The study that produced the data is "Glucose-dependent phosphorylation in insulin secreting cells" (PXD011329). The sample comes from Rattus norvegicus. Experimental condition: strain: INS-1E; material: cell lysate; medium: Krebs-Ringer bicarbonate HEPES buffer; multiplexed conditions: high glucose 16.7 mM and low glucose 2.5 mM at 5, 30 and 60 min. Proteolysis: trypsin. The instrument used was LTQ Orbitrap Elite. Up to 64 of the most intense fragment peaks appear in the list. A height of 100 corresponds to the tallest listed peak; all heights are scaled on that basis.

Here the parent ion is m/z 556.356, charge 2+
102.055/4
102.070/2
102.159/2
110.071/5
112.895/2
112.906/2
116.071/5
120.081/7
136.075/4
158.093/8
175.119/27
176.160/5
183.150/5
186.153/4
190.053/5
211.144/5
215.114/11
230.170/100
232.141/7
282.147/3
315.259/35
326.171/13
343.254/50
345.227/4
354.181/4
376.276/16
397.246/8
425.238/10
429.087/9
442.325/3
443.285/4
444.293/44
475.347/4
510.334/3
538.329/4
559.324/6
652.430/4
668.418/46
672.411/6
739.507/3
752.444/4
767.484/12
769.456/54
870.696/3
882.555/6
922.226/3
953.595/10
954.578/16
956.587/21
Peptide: (tmt)-LPLDVLGR (fairly confident, 85%) or (tmt)-LPLDVIGR (doubtful, 15%)
I/L variants: identical fragment masses.
PTMs: a TMT 6/10/11-plex tag on the N-terminus; Formula: C48[13C]4H91N12[15N]O13; Theoretical neutral mass: 1110.6964 Da; Matched intensity: 71%; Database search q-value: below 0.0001; Precursor neutral mass: 1110.697 Da; Order taken from the database: P2-L3
Assigned peaks for the leading candidate:
230.17,tag ion
769.46,y7
343.25,b1
668.42,b4
444.29,y4
315.26,a1
175.12,y1
326.17,internal PLD
767.48,b5
215.11,y2-NH3
425.24,internal PLDV
158.09,y1-NH3
232.14,y2
559.32,y5
183.15,internal PL-CO
211.14,internal PL
345.23,y3